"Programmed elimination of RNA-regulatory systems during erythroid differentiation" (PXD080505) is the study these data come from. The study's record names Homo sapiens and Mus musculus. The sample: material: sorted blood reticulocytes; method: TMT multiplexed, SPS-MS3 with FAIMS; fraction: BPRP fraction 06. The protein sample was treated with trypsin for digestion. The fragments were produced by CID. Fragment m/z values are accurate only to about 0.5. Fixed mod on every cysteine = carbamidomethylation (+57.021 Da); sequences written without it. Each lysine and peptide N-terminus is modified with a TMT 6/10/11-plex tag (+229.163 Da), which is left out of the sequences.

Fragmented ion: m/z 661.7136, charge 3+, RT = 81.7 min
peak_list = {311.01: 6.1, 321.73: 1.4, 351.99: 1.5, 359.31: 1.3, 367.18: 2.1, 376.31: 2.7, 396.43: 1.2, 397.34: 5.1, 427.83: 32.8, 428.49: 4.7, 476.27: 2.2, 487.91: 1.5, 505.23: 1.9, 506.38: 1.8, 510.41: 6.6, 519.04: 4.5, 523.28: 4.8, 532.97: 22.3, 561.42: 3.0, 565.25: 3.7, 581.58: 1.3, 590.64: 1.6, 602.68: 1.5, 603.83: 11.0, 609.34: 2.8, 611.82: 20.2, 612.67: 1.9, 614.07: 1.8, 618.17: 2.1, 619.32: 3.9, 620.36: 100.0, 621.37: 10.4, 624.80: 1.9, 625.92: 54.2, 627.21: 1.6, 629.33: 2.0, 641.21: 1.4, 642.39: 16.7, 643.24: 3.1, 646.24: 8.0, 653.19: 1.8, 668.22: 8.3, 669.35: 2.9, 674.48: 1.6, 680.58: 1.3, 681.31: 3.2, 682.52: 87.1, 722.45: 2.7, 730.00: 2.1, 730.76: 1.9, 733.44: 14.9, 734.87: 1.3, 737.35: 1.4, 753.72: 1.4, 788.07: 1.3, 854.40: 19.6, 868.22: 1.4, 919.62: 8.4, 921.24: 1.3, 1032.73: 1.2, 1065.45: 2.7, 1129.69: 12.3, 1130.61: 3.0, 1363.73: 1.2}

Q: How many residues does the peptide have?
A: Peptide length = 13 residues.

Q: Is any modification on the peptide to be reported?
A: No reportable modification.

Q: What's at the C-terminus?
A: K, lysine.

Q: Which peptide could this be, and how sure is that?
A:
#1 GFAHPDPLWIPFK	0.99

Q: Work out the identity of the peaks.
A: y3 (620.36), b10++ (682.52), b9++ (625.92), b6++ (427.83), b8++ (532.97), b6 (854.40), b4 (642.39), y4 (733.44), y7 (1129.69), y3 isotope (621.37), y5 (919.62), y2 (523.28), y7++ (565.25), b4 isotope (643.24), y7 isotope (1130.61), y1 (376.31), b7++ (476.27), y4++ (367.18), b10 (1363.73)